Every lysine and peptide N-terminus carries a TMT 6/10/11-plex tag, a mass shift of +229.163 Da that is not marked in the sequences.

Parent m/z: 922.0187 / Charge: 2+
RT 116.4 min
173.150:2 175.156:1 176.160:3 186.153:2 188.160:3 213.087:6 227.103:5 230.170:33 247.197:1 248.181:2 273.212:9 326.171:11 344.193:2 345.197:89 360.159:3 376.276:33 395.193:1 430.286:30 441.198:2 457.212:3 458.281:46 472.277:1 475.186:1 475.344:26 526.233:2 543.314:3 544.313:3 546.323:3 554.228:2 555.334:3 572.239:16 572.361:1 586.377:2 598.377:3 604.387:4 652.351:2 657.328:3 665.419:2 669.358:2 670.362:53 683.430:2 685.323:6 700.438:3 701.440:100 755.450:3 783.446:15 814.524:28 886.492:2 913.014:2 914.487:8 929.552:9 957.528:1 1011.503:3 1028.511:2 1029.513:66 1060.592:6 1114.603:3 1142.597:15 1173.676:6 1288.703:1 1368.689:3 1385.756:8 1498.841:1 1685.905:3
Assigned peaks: 376.276 y1 +K, 475.344 y2 +V, 604.387 y3 +E, 701.440 y4 +P, 814.524 y5 +I, 929.552 y6 +D, 1060.592 y7 +M, 1173.676 y8 +L, 1288.703 y9 +D, 1385.756 y10 +P, 1498.841 y11 +L, 345.197 b1 +D, 458.281 b2 +L, 555.334 b3 +P, 670.362 b4 +D, 783.446 b5 +L, 914.487 b6 +M, 1029.513 b7 +D, 1142.597 b8 +I, 1368.689 b10 +PE, 586.377 y3-H2O, 683.430 y4-H2O, 652.351 b4-H2O, 1011.503 b7-H2O, 430.286 a2, 755.450 a5, 886.492 a6, 1114.603 a8, 913.014 precursor-H2O²⁺, 213.087 internal PD, 227.103 internal PE, 326.171 internal LPD, 360.159 internal DLM, 457.212 internal PDLM, 475.186 internal DLMD, 572.239 internal PDLMD, 685.323 internal PDLMDI, 230.170 tag ion
Top hit: DLPDLMDIPEVK
Confidence: 0.99
PTMs: only the fixed ones | Error: +0.8 ppm | Explained intensity: 91% | Bond coverage: 11 of 11 | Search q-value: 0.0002 | Source protein: LD24679p (Ar5, Q9VHX4) | Location: 232-243 | Protein's organism: Drosophila melanogaster

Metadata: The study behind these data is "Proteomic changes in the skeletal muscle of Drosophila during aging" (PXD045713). The sample is from Drosophila melanogaster. Conditions of this sample: run type: fraction series; strain: w1118; material: thorax (skeletal muscle), male; mixed conditions: age 1 week and 8 weeks; fraction: 14. Proteins were digested with trypsin. Mass spectrometer Orbitrap Fusion, fragmentation HCD.